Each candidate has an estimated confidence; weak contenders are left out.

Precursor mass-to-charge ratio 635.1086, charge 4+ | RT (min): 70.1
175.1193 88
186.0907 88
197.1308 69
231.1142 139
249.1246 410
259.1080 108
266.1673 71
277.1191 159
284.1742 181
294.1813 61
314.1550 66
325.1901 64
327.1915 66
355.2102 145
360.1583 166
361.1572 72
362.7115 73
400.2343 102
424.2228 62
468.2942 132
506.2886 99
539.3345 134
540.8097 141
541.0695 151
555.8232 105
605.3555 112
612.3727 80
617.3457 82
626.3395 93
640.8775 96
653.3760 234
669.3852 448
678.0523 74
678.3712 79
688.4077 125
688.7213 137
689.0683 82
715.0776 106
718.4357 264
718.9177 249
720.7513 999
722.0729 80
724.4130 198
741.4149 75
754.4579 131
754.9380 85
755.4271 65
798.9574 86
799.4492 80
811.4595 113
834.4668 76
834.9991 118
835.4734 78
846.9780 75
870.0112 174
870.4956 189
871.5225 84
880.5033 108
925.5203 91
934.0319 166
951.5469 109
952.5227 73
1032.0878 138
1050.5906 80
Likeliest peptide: EFTPPVQAAYQK[+28.0313]VVAGVANALAHK (0.80); something else (0.20)
Neutral mass: 2536.405 Da
Explained peaks: int. PV = 197.1308 | a(2) = 249.1246 | b(2)-18 = 259.1080 | b(2) = 277.1191 | y(2) = 284.1742 | int. PPV = 294.1813 | int. PVQ = 325.1901 | y(6)^2 = 327.1915 | y(3) = 355.2102 | b(3)-18 = 360.1583 | y(7)^2 = 362.7115 | y(4) = 468.2942 | y(5) = 539.3345 | y(6) = 653.3760 | y(20)^3 = 688.4077 | y(21)^3 = 720.7513 | y(7) = 724.4130 | y(15)^2 = 798.9574 | y(16)^2 = 834.4668 | y(17)^2 = 870.0112 | y(9) = 880.5033 | y(18)-17^2 = 925.5203 | y(18)^2 = 934.0319 | y(10) = 951.5469 | y(20)^2 = 1032.0878 | y(11) = 1050.5906

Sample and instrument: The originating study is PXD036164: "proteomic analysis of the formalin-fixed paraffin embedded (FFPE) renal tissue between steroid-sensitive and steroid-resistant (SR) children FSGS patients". This sample is of Homo sapiens origin. Sample details: material: kidney biopsy, formalin-fixed paraffin-embedded; clinical group: focal segmental glomerulosclerosis (children). Peptides were generated by digestion with trypsin. Instrument used: Q Exactive HF. Fragmentation used: HCD.